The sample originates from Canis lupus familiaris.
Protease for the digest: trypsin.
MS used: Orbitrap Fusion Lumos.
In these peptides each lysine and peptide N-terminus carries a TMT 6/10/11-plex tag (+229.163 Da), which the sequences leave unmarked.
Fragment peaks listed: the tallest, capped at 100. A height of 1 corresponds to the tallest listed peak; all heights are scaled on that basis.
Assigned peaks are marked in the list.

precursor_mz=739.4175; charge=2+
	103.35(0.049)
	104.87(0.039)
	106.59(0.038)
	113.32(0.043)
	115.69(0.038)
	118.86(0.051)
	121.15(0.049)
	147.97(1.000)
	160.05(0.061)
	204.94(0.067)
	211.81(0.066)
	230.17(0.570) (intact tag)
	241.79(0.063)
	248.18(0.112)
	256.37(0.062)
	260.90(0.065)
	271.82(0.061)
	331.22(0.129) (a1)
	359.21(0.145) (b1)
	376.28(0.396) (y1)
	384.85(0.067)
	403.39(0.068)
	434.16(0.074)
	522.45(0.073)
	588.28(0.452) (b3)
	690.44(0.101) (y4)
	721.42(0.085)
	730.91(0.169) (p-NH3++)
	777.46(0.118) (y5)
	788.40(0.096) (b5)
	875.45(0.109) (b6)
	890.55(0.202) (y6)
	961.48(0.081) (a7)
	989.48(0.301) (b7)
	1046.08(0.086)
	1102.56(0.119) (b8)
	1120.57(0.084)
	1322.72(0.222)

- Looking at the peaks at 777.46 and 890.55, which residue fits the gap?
  gap=113.09; residue=leucine or isoleucine (L/I); residue mass=113.08

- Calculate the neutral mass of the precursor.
  Neutral mass: 1476.820 Da; formula: (m/z − 1.00728) × 2.

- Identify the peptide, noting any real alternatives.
  ENDLSSNIK (0.99)

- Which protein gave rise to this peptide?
  Kinectin 1 (KTN1, A0A8P0P9Z4), residues 1092 to 1100; number of other genes with the same peptide: 10.

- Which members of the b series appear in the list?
  b1, b3, b5, b6, b7 and b8.

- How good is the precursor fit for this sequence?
  Referenced to the computed m/z of 739.4168, the error is +1.0 ppm.

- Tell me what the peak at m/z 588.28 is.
  It is b3 at m/z 588.28: the first 3 residues (END), charge 1+.